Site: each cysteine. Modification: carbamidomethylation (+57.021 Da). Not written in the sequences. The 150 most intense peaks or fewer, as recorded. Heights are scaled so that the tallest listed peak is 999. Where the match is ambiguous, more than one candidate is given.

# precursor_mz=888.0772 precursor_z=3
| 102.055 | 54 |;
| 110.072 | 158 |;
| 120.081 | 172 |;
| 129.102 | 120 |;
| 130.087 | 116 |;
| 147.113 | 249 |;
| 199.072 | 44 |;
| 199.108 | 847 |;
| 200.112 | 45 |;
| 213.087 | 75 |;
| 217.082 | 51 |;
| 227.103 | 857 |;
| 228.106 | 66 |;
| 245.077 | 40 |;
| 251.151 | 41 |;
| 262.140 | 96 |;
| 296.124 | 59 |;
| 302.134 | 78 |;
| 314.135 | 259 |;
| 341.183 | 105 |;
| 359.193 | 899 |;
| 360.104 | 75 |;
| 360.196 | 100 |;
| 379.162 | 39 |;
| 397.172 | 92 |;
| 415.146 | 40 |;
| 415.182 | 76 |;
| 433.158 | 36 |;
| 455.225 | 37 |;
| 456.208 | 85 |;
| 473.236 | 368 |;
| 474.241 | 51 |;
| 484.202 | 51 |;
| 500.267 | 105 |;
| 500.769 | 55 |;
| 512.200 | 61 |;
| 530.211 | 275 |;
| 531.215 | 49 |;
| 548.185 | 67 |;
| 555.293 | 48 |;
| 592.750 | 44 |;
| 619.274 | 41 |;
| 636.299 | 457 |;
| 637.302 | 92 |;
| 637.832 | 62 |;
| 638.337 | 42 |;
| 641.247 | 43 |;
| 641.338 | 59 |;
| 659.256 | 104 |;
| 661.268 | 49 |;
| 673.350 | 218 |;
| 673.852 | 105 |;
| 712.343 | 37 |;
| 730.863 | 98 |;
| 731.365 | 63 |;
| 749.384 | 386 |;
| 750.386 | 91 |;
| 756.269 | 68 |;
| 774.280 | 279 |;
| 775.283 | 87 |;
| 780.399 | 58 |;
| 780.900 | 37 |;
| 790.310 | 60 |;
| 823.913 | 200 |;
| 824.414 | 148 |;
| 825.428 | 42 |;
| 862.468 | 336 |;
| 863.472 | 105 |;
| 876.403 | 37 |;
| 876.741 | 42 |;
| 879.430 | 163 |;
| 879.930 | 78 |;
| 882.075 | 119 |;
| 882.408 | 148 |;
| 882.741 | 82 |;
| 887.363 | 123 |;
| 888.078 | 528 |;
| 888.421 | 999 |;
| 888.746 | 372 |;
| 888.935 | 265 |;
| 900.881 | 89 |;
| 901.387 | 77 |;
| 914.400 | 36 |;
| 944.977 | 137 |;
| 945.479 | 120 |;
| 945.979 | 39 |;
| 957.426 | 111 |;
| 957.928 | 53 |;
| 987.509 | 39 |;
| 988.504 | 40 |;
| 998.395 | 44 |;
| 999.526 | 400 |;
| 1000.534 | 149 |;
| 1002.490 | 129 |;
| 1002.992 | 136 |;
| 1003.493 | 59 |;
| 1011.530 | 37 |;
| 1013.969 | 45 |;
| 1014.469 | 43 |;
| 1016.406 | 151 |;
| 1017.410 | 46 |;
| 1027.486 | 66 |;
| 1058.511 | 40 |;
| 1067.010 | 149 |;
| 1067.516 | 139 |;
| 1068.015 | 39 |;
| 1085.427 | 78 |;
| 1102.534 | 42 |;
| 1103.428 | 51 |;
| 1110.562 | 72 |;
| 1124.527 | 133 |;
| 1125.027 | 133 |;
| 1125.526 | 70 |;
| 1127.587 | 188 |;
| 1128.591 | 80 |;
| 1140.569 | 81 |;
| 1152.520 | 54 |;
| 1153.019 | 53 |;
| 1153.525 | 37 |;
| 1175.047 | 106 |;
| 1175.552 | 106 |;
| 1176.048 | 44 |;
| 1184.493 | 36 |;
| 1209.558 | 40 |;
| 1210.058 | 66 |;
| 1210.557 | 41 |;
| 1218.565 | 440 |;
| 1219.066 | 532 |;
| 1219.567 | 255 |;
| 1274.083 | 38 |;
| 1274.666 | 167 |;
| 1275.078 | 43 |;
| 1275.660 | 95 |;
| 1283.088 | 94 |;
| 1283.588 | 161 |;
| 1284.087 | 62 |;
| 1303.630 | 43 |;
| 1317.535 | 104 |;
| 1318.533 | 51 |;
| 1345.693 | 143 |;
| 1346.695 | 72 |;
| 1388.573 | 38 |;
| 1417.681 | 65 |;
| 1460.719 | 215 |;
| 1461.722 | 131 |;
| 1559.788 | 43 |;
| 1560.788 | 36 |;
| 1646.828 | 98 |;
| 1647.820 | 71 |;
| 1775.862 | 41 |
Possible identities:
#1 PESTDEDLESVDAFQHLIYNPDK (0.99)
Modified residues: none; Molecular formula: C116H172N28O44; Calculated monoisotopic mass: 2661.2082 Da; Intensity explained: 84%; Backbone bonds with an ion: 22 of 22; Taxon: Homo sapiens; Stretches of unproven order: none
Fragment annotation: 359.193 y(3) | 227.103 b(2) | 199.108 a(2) | 1219.066 y(21)²⁺ iso1 | 888.078 p³⁺ | 636.299 y(5) | 1218.565 y(21)²⁺ | 999.526 y(8) | 749.384 y(6) | 473.236 y(4) | 862.468 y(7) | 774.280 b(7) | 530.211 b(5) | 314.135 b(3) | 1219.567 y(21)²⁺ iso2 | 147.113 y(1) | 673.350 y(11)²⁺ | 1460.719 y(12) | 823.913 y(14)²⁺ | 1127.587 y(9) | 120.081 immonium F | 879.430 y(15)-H2O²⁺ | 1283.588 y(22)²⁺ iso1 | 110.072 immonium H | 1016.406 b(9) | 1000.534 y(8) iso1 | 1067.010 y(18)²⁺ | 882.408 p-H2O³⁺ iso1 | 824.414 y(14)²⁺ iso1 | 1345.693 y(11) | 1067.516 y(18)²⁺ iso1 | 944.977 y(16)²⁺ | 1002.992 y(17)²⁺ iso1 | 1124.527 y(19)²⁺ | 1125.027 y(19)²⁺ iso1 | 1461.722 y(12) iso1 | 1002.490 y(17)²⁺ | 129.102 y(1)-H2O | 945.479 y(16)²⁺ iso1 | 882.075 p-H2O³⁺ | 130.087 y(1)-NH3 | 957.426 b(17)²⁺ | 1175.047 y(20)²⁺ | 1175.552 y(20)²⁺ iso1 | 341.183 y(3)-H2O | 673.852 y(11)²⁺ iso1 | 863.472 y(7) iso1 | 500.267 y(8)²⁺ | 1317.535 b(12) | 659.256 b(6) | 360.196 y(3) iso1 | 730.863 y(12)²⁺ | 1646.828 y(14) | 262.140 y(2) | 1283.088 y(22)²⁺ | 397.172 b(4)-H2O | 637.302 y(5) iso1 | 750.386 y(6) iso1 | 900.881 b(16)²⁺ | 775.283 b(7) iso1 | 456.208 y(4)-NH3 | 882.741 p-H2O³⁺ iso2 | 1128.591 y(9) iso1 | 879.930 y(15)-H2O²⁺ iso1 | 302.134 int(SVD) | 1085.427 b(10)-H2O | 901.387 b(16)²⁺ iso1 | 415.182 b(4) | 213.087 int(PD) | 360.104 int(DED) | 1110.562 y(9)-NH3 | 1346.695 y(11) iso1 | 1647.820 y(14) iso1 | 1125.526 y(19)²⁺ iso2 | 756.269 b(7)-H2O | 1210.058 y(21)-NH3²⁺ | 228.106 b(2) iso1 | 731.365 y(12)²⁺ iso1 | 1284.087 y(22)²⁺ iso2 | 637.832 y(10)²⁺ | 512.200 b(5)-H2O | 1003.493 y(17)²⁺ iso2 | 296.124 b(3)-H2O | 780.399 y(13)²⁺ | 500.769 y(8)²⁺ iso1 | 1152.520 b(20)²⁺ | 102.055 immonium E | 957.928 b(17)²⁺ iso1 | 1153.019 b(20)²⁺ iso1 | 217.082 int(ES) | 474.241 y(4) iso1 | 1318.533 b(12) iso1 | 531.215 b(5) iso1 | 555.293 y(9)-H2O²⁺ | 1017.410 b(9) iso1 | 1013.969 b(18)²⁺ | 200.112 a(2) iso1 | 998.395 b(9)-H2O | 1176.048 y(20)²⁺ iso2 | 199.072 int(ES-H2O) | 641.247 b(6)-H2O | 1014.469 b(18)²⁺ iso1 | 1559.788 y(13) | 638.337 y(10)²⁺ iso1 | 1210.557 y(21)-NH3²⁺ iso1 | 251.151 int(HL) | 1775.862 y(15) | 619.274 y(5)-NH3 | 245.077 int(DE) | 1209.558 y(21)-H2O²⁺ | 945.979 y(16)²⁺ iso2 | 1068.015 y(18)²⁺ iso2 | 1274.083 y(22)-H2O²⁺ | 1388.573 b(13) | 780.900 y(13)²⁺ iso1 | 455.225 y(4)-H2O | 1153.525 b(20)²⁺ iso2 | 1184.493 b(11)-H2O | 1560.788 y(13) iso1 | 433.158 int(ESTD)

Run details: The analysed material came from Homo sapiens. Recorded for this sample: strain: U2OS; material: cells; method: Q Exactive HF. Protease: trypsin. These are HCD spectra.